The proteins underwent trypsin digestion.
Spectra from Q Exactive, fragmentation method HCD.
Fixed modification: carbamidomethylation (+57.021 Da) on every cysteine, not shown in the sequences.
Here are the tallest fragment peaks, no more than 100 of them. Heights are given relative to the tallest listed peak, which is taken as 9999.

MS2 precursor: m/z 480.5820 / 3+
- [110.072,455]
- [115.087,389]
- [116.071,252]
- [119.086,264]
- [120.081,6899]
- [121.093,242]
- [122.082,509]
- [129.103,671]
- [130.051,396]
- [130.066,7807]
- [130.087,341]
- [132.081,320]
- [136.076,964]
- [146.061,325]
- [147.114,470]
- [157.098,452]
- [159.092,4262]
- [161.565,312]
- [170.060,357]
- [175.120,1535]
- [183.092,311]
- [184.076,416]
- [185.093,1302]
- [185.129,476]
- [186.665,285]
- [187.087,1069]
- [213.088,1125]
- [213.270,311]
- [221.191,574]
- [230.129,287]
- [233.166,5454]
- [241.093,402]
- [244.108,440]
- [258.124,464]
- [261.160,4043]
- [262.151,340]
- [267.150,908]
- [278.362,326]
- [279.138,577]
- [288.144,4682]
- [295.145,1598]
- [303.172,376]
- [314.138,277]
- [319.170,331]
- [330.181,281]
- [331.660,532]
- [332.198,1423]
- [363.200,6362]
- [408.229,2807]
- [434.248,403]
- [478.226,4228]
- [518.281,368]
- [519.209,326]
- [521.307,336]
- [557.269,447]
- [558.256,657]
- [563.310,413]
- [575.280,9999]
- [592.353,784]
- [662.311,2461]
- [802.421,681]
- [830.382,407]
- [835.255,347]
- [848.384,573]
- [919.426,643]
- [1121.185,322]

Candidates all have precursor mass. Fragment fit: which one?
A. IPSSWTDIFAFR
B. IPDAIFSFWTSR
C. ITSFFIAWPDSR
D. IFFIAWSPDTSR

IFFIAWSPDTSR, choice D. The b and y ion matches total 1 for A, 3 for B, 2 for C and 14 for D.

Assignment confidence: high
Peak annotations: immonium F = 120.081, internal SP-CO = 157.098, immonium W = 159.092, y1 = 175.120, internal SP = 185.093, internal IA = 185.129, internal PD = 213.088, internal AW-CO = 230.129, a2 = 233.166, internal AW = 258.124, b2 = 261.160, y2 = 262.151, internal FF-CO = 267.150, y5-H2O^2 = 279.138, y5^2 = 288.144, internal FF = 295.145, y6^2 = 331.660, internal FIA = 332.198, y3 = 363.200, b3 = 408.229, y4 = 478.226, internal FIAW = 518.281, b4 = 521.307, y5-H2O = 557.269, y5-NH3 = 558.256, y5 = 575.280, b5 = 592.353, y6 = 662.311, y7-H2O = 830.382, y7 = 848.384, y8 = 919.426